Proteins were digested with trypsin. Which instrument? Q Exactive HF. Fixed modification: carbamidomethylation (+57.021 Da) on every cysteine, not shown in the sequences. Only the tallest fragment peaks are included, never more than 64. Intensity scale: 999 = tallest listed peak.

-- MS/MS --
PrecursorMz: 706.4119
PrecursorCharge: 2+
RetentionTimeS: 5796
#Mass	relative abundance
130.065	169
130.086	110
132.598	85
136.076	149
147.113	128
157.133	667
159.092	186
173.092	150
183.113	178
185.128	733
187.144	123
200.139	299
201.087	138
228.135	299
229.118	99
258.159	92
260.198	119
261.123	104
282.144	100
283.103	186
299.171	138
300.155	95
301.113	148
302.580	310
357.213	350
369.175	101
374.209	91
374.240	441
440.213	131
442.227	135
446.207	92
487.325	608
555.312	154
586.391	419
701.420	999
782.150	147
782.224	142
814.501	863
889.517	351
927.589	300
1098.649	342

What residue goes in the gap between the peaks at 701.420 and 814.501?
The spacing of 113.081 matches leucine or isoleucine (L/I), whose residue mass is 113.084.

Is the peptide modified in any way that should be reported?
No.

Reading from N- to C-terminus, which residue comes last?
Lysine (K).

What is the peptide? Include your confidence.
IAEGNLLDVINIK (99%)

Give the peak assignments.
130.086  y1-NH3
147.113  y1
157.133  a2
173.092  int. AE-CO
185.128  b2
200.139  int. NL-CO
201.087  int. AE
228.135  int. NL
229.118  int. LD
260.198  y2
283.103  int. EGN-H2O
301.113  int. EGN
357.213  y3-NH3
374.240  y3
442.227  int. DVIN
487.325  y4
586.391  y5
701.420  y6
814.501  y7
927.589  y8
1098.649  y10

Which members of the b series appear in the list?
b2.

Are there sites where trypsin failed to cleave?
There are none.

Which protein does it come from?
Dipeptide epimerase (KK1_023661, A0A151T2D7), residues 309 to 321.